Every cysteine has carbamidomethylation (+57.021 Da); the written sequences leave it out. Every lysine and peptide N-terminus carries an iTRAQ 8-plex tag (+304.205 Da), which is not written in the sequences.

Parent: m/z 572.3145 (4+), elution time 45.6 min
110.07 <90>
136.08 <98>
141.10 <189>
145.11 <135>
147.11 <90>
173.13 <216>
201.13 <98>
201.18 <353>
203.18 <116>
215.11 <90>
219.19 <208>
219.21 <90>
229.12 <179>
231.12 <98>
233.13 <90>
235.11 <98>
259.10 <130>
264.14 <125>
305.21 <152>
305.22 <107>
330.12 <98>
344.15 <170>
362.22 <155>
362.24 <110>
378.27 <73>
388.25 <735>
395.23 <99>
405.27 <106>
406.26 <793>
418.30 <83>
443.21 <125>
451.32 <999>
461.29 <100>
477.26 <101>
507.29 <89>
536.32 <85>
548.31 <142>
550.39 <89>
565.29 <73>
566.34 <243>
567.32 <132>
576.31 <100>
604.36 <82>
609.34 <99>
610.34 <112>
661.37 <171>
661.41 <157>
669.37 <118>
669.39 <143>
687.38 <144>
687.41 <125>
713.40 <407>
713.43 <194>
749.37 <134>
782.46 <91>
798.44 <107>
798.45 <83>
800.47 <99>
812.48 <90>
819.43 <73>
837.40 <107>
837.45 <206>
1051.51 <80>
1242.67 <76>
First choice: TPPSIVDLDMTVFDK (good)
Molecular formula: C89[13C]14H168N22[15N]2O31S | Neutral mass: 2285.229 Da | Order not fixed by the main ion series: P2-I5, V6-D9, M10-T11
Fragment annotation: 451.32 -> y1 | 406.26 -> b1 | 713.40 -> y3 | 566.34 -> y2 | 669.39 -> b4-H2O | 800.47 -> b5 | 395.23 -> internal PPSI | 782.46 -> b5-H2O | 812.48 -> y4 | 1242.67 -> b9 | 378.27 -> a1

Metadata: The sample was prepared from Arachis hypogaea. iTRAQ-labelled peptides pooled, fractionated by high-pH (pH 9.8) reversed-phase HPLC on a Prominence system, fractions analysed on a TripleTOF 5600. Experimental condition: run type: fraction series; material: shell; extract: high-pH reversed-phase peptide fraction; itraq channels: mixed treatment conditions. The protein sample was treated with trypsin for digestion. The measurements were made on TripleTOF 5600.